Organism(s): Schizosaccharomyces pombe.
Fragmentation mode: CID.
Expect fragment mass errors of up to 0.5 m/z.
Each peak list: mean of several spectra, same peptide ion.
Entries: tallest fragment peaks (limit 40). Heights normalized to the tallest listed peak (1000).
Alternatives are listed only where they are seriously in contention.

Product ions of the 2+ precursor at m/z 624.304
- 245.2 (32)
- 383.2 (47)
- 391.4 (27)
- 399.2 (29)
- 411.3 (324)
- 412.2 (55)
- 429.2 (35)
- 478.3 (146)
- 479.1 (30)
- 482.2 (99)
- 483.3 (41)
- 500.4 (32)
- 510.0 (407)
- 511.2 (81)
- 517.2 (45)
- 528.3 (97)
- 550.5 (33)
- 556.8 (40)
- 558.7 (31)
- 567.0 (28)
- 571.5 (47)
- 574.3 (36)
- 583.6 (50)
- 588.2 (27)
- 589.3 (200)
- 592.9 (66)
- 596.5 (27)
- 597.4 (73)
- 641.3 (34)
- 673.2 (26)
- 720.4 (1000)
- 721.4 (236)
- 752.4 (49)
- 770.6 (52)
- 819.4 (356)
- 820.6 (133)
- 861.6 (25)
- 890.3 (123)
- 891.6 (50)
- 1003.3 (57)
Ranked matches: {"EDLAVIESEDK": "99%"}
Modified residues: none | Molecular formula: C52H86N12O23 | Theoretical neutral mass: 1246.5929 Da | Bonds covered: 6 of 10 | Protein's organism: Schizosaccharomyces pombe
Assigned peaks: y3 (391.4); b4-H2O (411.3); b4-H2O 13C (412.2); b4 (429.2); y4 (478.3); y4 13C (479.1); a5 (500.4); b5 (528.3); y5-H2O (589.3); b6 (641.3); y6 (720.4); y6 13C (721.4); b7-H2O (752.4); b7 (770.6); y7 (819.4); y7 13C (820.6); y8 (890.3)